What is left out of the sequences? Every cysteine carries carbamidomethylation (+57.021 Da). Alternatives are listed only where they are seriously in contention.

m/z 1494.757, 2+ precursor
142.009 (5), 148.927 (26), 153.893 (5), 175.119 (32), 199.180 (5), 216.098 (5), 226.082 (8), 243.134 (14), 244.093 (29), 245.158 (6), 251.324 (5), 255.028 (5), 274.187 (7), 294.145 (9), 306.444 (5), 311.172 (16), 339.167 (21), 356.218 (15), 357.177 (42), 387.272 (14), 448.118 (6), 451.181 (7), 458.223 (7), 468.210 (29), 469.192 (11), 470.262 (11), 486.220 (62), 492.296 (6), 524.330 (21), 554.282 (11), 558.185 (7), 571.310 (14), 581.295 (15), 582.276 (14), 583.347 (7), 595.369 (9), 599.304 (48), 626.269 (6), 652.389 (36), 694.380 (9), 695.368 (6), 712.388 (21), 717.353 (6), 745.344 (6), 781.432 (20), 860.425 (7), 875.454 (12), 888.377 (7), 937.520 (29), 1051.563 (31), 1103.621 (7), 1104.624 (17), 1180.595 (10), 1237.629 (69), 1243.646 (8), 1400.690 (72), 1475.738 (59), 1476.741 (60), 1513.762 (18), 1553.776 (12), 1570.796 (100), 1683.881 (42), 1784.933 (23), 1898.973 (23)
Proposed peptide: ENIEILYNTNTLGLYGENGVEGAHLVR, 99%
PTMs: none; Elemental formula: C131H206N36O44; Monoisotopic mass: 2987.4989 Da; Share of listed intensity explained: 83%; Backbone bonds with an ion: 22 of 26; Protein: Thioredoxin reductase (trxB, A0A0T7AQ09); Protein positions: 193-219; Protein's organism: Prevotella intermedia
Fragment annotation:
175.119  y1
274.187  y2
387.272  y3
524.330  y4
595.369  y5
652.389  y6
781.432  y7
937.520  y9
1051.563  y10
1237.629  y12
1400.690  y13
1570.796  y15
1683.881  y16
1784.933  y17
1898.973  y18
244.093  b2
357.177  b3
486.220  b4
599.304  b5
712.388  b6
875.454  b7
1475.738  b13
1553.776  y15-NH3
1243.646  y23-NH3(2+)
226.082  b2-H2O
339.167  b3-H2O
468.210  b4-H2O
469.192  b4-NH3
581.295  b5-H2O
582.276  b5-NH3
694.380  b6-H2O
695.368  b6-NH3
216.098  a2
458.223  a4
571.310  a5
243.134  int. IE
356.218  int. IEI
470.262  int. NIEI
1476.741  b13+i

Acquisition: The analysed material came from Prevotella intermedia ATCC 25611 = DSM 20706. Experimental condition: strain: ATCC 25611. Peptides were generated by digestion with trypsin. Tandem mass spectra were obtained on Orbitrap Fusion Lumos.